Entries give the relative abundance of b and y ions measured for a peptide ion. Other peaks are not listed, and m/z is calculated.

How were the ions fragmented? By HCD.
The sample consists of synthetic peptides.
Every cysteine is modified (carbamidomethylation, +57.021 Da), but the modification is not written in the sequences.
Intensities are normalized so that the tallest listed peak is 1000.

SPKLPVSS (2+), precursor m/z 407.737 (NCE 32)
* 106.050 / 470 <y1>
* 185.092 / 110 <b2>
* 193.082 / 620 <y2>
* 262.166 / 200 <b5²⁺>
* 311.700 / 50 <b6²⁺>
* 313.187 / 210 <b3>
* 355.216 / 60 <b7²⁺>
* 389.203 / 60 <y4>
* 426.271 / 1000 <b4>
* 523.324 / 250 <b5>
* 622.392 / 330 <b6>
* 709.424 / 50 <b7>

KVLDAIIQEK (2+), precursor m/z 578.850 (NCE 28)
* 147.113 / 117 <y1>
* 228.171 / 133 <b2>
* 276.155 / 67 <y2>
* 341.255 / 67 <b3>
* 404.214 / 100 <y3>
* 456.282 / 83 <b4>
* 517.298 / 133 <y4>
* 527.319 / 50 <b5>
* 630.382 / 83 <y5>
* 640.403 / 100 <b6>
* 701.419 / 233 <y6>
* 753.487 / 83 <b7>
* 816.446 / 333 <y7>
* 881.545 / 67 <b8>
* 929.530 / 1000 <y8>
* 1010.588 / 67 <b9>
* 1028.599 / 400 <y9>

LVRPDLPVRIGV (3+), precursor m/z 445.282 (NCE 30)
* 118.086 / 70 <y1>
* 213.160 / 40 <b2>
* 291.174 / 130 <b5²⁺>
* 320.711 / 470 <y6²⁺>
* 347.716 / 30 <b6²⁺>
* 369.261 / 30 <b3>
* 444.293 / 150 <y4>
* 543.361 / 330 <y5>
* 561.343 / 170 <y10²⁺>
* 581.341 / 1000 <b5>
* 608.880 / 40 <b11²⁺>
* 610.877 / 260 <y11²⁺>
* 640.414 / 830 <y6>
* 694.425 / 270 <b6>
* 753.498 / 40 <y7>
* 965.578 / 20 <y9>

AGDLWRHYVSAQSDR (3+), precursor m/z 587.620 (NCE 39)
* 129.066 / 210 <b2>
* 175.119 / 741 <y1>
* 244.093 / 395 <b3>
* 290.146 / 49 <y2>
* 350.182 / 37 <b6²⁺>
* 357.177 / 37 <b4>
* 377.178 / 161 <y3>
* 418.712 / 271 <b7²⁺>
* 463.222 / 37 <y8²⁺>
* 500.243 / 99 <b8²⁺>
* 505.237 / 173 <y4>
* 531.752 / 49 <y9²⁺>
* 543.256 / 37 <b5>
* 549.778 / 25 <b9²⁺>
* 576.274 / 235 <y5>
* 609.802 / 99 <y10²⁺>
* 663.306 / 1000 <y6>
* 699.357 / 395 <b6>
* 702.842 / 198 <y11²⁺>
* 759.384 / 148 <y12²⁺>
* 762.374 / 395 <y7>
* 816.898 / 62 <y13²⁺>
* 836.416 / 370 <b7>
* 845.408 / 111 <y14²⁺>
* 925.437 / 173 <y8>
* 999.480 / 49 <b8>
* 1062.496 / 111 <y9>

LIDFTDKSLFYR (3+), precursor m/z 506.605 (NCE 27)
* 175.119 / 10 <y1>
* 227.175 / 80 <b2>
* 338.182 / 20 <y2>
* 342.202 / 20 <b3>
* 407.235 / 20 <y6²⁺>
* 464.748 / 20 <y7²⁺>
* 485.251 / 50 <y3>
* 515.272 / 90 <y8²⁺>
* 588.806 / 160 <y9²⁺>
* 598.335 / 30 <y4>
* 646.320 / 1000 <y10²⁺>
* 685.367 / 80 <y5>
* 702.862 / 250 <y11²⁺>
* 813.462 / 30 <y6>
* 928.489 / 30 <y7>
* 1029.536 / 20 <y8>

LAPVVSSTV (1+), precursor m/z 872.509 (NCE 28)
* 185.128 / 20 <b2>
* 219.134 / 30 <y2>
* 282.181 / 210 <b3>
* 306.166 / 40 <y3>
* 381.250 / 480 <b4>
* 393.198 / 40 <y4>
* 480.318 / 600 <b5>
* 492.266 / 220 <y5>
* 567.350 / 220 <b6>
* 591.335 / 10 <y6>
* 654.382 / 80 <b7>
* 688.388 / 1000 <y7>
* 755.430 / 70 <b8>
* 759.425 / 30 <y8>

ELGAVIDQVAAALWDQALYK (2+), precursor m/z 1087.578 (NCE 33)
* 147.113 / 130 <y1>
* 300.155 / 340 <b3>
* 310.176 / 280 <y2>
* 371.193 / 760 <b4>
* 423.260 / 220 <y3>
* 470.261 / 640 <b5>
* 494.297 / 280 <y4>
* 583.345 / 140 <b6>
* 622.356 / 470 <y5>
* 698.372 / 80 <b7>
* 737.383 / 470 <y6>
* 826.430 / 160 <b8>
* 923.462 / 610 <y7>
* 925.499 / 120 <b9>
* 996.536 / 40 <b10>
* 1036.546 / 460 <y8>
* 1067.573 / 80 <b11>
* 1107.583 / 580 <y9>
* 1138.610 / 30 <b12>
* 1178.620 / 560 <y10>
* 1249.658 / 1000 <y11>
* 1251.694 / 30 <b13>
* 1348.726 / 290 <y12>
* 1476.785 / 160 <y13>
* 1591.812 / 330 <y14>
* 1704.896 / 160 <y15>
* 1803.964 / 30 <y16>

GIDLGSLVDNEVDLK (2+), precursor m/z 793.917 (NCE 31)
* 147.113 / 100 <y1>
* 171.113 / 310 <b2>
* 260.197 / 190 <y2>
* 286.140 / 1000 <b3>
* 375.224 / 220 <y3>
* 399.224 / 60 <b4>
* 456.245 / 50 <b5>
* 474.292 / 140 <y4>
* 543.277 / 80 <b6>
* 603.335 / 70 <y5>
* 656.361 / 40 <b7>
* 717.378 / 210 <y6>
* 755.430 / 10 <b8>
* 832.405 / 440 <y7>
* 931.473 / 560 <y8>
* 1044.557 / 230 <y9>
* 1131.589 / 260 <y10>
* 1188.611 / 660 <y11>
* 1301.695 / 80 <y12>
* 1416.722 / 90 <y13>

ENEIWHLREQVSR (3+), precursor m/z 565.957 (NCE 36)
* 175.119 / 100 <y1>
* 244.093 / 110 <b2>
* 262.151 / 30 <y2>
* 361.219 / 10 <y3>
* 373.135 / 70 <b3>
* 387.714 / 90 <y6²⁺>
* 405.182 / 50 <b6²⁺>
* 444.257 / 230 <y7²⁺>
* 489.278 / 50 <y4>
* 512.786 / 530 <y8²⁺>
* 605.826 / 1000 <y9²⁺>
* 618.321 / 70 <y5>
* 662.368 / 340 <y10²⁺>
* 726.889 / 240 <y11²⁺>
* 783.910 / 80 <y12²⁺>
* 887.506 / 20 <y7>